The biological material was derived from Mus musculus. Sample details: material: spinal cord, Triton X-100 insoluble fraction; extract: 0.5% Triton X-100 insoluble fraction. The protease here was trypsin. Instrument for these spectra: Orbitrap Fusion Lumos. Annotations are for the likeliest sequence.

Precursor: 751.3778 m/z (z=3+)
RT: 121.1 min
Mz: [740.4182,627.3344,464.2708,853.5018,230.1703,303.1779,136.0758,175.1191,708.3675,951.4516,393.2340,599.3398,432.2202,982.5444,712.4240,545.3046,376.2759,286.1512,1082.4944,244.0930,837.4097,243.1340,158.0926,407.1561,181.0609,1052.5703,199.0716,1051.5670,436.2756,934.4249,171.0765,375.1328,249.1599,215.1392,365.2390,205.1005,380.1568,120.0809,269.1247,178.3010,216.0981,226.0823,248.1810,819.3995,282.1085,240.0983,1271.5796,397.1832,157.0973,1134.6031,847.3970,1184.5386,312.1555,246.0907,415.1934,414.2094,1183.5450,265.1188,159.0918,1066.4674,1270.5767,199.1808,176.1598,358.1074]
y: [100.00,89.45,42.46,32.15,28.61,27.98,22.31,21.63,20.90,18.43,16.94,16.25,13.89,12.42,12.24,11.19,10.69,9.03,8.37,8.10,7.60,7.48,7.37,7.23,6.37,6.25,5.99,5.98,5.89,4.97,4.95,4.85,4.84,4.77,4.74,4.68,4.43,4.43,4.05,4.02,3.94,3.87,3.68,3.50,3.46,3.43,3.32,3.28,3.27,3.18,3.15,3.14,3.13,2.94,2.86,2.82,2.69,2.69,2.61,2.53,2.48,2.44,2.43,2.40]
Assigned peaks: [(175.1191, "y1"), (303.1779, "y2"), (432.2202, "y3"), (545.3046, "y4"), (708.3675, "y5"), (837.4097, "y6"), (951.4516, "y7"), (1082.4944, "y8"), (1183.5450, "y9"), (1270.5767, "y10"), (393.2340, "b1"), (464.2708, "b2"), (627.3344, "b3"), (740.4182, "b4"), (853.5018, "b5"), (982.5444, "b6"), (158.0926, "y1-17"), (286.1512, "y2-17"), (414.2094, "y3-18"), (415.1934, "y3-17"), (819.3995, "y6-18"), (934.4249, "y7-17"), (1051.5670, "b7-18"), (365.2390, "a1"), (436.2756, "a2"), (599.3398, "a3"), (712.4240, "a4"), (215.1392, "int. LE-28"), (216.0981, "int. NE-28"), (226.0823, "int. NE-18"), (243.1340, "int. LE"), (244.0930, "int. NE"), (246.0907, "int. MN"), (375.1328, "int. MNE"), (407.1561, "int. NEY"), (136.0758, "imm Y"), (230.1703, "intact tag"), (1052.5703, "b7-18 iso1"), (1184.5386, "y9 iso1"), (1271.5796, "y10 iso1")]
Suggested sequence: [TMT6plex]-YAYLLESTMNEYIEQR [0.99]
PTMs: a TMT 6/10/11-plex tag on the N-terminus; Error: +3.6 ppm; Explained intensity: 86%; Bond coverage: 15 of 15; Order not fixed by the main ion series: none